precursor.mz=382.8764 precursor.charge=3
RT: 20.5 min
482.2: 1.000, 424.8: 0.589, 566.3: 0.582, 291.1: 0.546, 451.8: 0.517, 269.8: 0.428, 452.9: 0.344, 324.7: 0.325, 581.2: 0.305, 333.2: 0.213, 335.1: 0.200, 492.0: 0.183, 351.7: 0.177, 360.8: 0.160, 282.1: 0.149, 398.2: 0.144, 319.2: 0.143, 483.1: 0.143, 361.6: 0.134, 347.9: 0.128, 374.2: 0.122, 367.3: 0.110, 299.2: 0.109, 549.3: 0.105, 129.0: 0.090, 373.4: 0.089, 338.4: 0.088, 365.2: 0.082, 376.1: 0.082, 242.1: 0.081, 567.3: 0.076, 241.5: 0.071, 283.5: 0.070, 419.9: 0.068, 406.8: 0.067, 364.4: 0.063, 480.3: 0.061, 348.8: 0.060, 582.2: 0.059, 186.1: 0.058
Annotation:
482.2  y3
424.8  y7²⁺
566.3  b5
291.1  y4²⁺
581.2  y4
333.2  b6²⁺
335.1  y2
282.1  b2-NH3
483.1  y3+i
347.9  y5²⁺
299.2  b2
549.3  b5-NH3
376.1  y6²⁺
567.3  b5+i
241.5  y3²⁺
406.8  b7²⁺
582.2  y4+i
Plausible peptides:
1. [+57.0215]-LKPGIVM[+15.9949]C[+57.0215]R - tentative
2. LK[+57.0215]PGIVM[+15.9949]C[+57.0215]R - doubtful

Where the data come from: The sample is from Mycobacterium tuberculosis variant bovis BCG. Sample conditions: strain: BCG; material: membrane vesicles; extract: SDS-PAGE in-gel tryptic digest. Protein cleavage by trypsin. Instrument used: LTQ Orbitrap Velos Pro. Fragment m/z values are accurate only to about 0.5.